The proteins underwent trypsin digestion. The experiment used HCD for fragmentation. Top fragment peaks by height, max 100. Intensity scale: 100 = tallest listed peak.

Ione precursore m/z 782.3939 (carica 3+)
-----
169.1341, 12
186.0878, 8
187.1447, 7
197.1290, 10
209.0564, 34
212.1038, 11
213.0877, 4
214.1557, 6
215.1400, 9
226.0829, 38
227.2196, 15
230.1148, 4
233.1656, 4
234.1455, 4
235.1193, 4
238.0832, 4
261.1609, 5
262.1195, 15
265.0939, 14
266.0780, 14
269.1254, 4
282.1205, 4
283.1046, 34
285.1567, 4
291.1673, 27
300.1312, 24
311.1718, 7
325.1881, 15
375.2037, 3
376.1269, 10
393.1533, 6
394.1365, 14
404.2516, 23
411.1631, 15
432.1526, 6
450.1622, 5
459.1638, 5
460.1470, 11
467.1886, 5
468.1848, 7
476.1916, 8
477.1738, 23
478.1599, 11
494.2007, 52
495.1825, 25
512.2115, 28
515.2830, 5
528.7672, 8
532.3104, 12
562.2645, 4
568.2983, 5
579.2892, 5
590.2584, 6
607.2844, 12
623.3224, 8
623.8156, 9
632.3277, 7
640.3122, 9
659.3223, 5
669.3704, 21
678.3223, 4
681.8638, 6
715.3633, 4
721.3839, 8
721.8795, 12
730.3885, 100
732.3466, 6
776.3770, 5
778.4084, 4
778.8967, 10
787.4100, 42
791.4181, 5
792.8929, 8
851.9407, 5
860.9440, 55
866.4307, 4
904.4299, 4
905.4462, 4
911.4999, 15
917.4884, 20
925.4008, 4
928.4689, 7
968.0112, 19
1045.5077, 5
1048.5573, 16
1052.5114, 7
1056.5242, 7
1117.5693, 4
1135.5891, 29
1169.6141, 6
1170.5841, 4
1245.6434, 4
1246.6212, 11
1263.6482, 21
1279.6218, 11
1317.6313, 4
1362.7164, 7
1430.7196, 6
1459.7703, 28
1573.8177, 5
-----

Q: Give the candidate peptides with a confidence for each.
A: [Gln->pyro-Glu]-QNGQTLFNPVQSHEIHQIGSK (confidence 0.99)

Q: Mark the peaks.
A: y13 2+ (730.3885); y15 2+ (860.9440); b5-H2O (494.2007); y14 2+ (787.4100); b2 (226.0829); b2-NH3 (209.0564); b3 (283.1046); y10 (1135.5891); b5 (512.2115); y13 (1459.7703); y3 (291.1673); b5-NH3 (495.1825); NGQ internal (300.1312); y4 (404.2516); y6 (669.3704); y11 (1263.6482); y16 2+ (917.4884); y17 2+ (968.0112); y9 (1048.5573); y8 (911.4999); FN internal (262.1195); b4 (411.1631); PVQ internal (325.1881); b3-H2O (265.0939); b3-NH3 (266.0780); b4-NH3 (394.1365); b6-H2O (607.2844); y13-NH3 2+ (721.8795); y5 (532.3104); PV-CO internal (169.1341); NP internal (212.1038); y11-NH3 (1246.6212); b12-H2O (1279.6218); PV internal (197.1290); y14-NH3 2+ (778.8967); y11-NH3 2+ (623.8156); TL internal (215.1400); GQ internal (186.0878); y13-H2O 2+ (721.3839); y11-H2O 2+ (623.3224); y11 2+ (632.3277); b19 2+ (1056.5242); y12 (1362.7164); TL-CO internal (187.1447); NPV internal (311.1718); b4-H2O (393.1533); y12 2+ (681.8638); y14 (1573.8177); y5-NH3 (515.2830); y10 2+ (568.2983); LF internal (261.1609); y15-H2O 2+ (851.9407); y14-H2O 2+ (778.4084); PVQSHE internal (678.3223); y11-H2O (1245.6434); LF-CO internal (233.1656); y2 (234.1455); y20 2+ (1117.5693); QT internal (230.1148); LFN internal (375.2037)